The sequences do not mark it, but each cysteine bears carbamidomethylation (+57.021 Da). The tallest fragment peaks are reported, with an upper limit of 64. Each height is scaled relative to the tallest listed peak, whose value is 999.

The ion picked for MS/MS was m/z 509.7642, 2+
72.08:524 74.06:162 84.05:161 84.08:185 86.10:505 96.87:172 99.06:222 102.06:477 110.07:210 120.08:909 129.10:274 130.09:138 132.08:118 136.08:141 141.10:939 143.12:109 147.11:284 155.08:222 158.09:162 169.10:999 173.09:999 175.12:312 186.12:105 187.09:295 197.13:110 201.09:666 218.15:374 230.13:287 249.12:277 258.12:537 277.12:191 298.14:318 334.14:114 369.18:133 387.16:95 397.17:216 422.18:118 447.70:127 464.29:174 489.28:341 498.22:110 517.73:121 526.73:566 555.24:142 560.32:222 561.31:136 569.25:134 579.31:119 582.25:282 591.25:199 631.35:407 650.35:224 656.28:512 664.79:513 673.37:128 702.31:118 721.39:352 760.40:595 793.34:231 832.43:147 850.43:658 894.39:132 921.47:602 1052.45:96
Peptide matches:
1. PAEAADFVAK	confident, 99%
Modifications: none | Formula: C46H71N11O15 | Theoretical neutral mass: 1017.5131 Da | Intensity explained: 43% | Bond coverage: 9 of 9 | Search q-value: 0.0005 | Neutral mass: 1017.514 Da | Order not fixed by the main ion series: none
Annotation:
72.08 524 immonium V
74.06 162 ?
84.05 161 immonium E-H2O
84.08 185 immonium K-NH3
86.10 505 ?
96.87 172 ?
99.06 222 ?
102.06 477 immonium E
110.07 210 ?
120.08 909 immonium F
129.10 274 y1-H2O
130.09 138 y1-NH3
132.08 118 ?
136.08 141 ?
141.10 939 a2
143.12 109 ?
147.11 284 y1
155.08 222 ?
158.09 162 ?
169.10 999 b2
173.09 999 ?
175.12 312 ?
186.12 105 ?
187.09 295 ?
197.13 110 ?
201.09 666 ?
218.15 374 y2
230.13 287 ?
249.12 277 ?
258.12 537 ?
277.12 191 ?
298.14 318 b3
334.14 114 int ADF
369.18 133 b4
387.16 95 ?
397.17 216 ?
422.18 118 ?
447.70 127 ?
464.29 174 y4
489.28 341 ?
498.22 110 ?
517.73 121 ?
526.73 566 ?
555.24 142 b6
560.32 222 ?
561.31 136 ?
569.25 134 ?
579.31 119 y5
582.25 282 ?
591.25 199 ?
631.35 407 ?
650.35 224 y6
656.28 512 ?
664.79 513 ?
673.37 128 ?
702.31 118 b7
721.39 352 y7
760.40 595 ?
793.34 231 ?
832.43 147 y8-H2O
850.43 658 y8
894.39 132 ?
921.47 602 y9
1052.45 96 ?

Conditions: Conditions of this sample: organism: Synechococcus; treatment: cyanophage infection. enzyme=trypsin. Peptides were fragmented with HCD and the spectra were recorded on Q Exactive.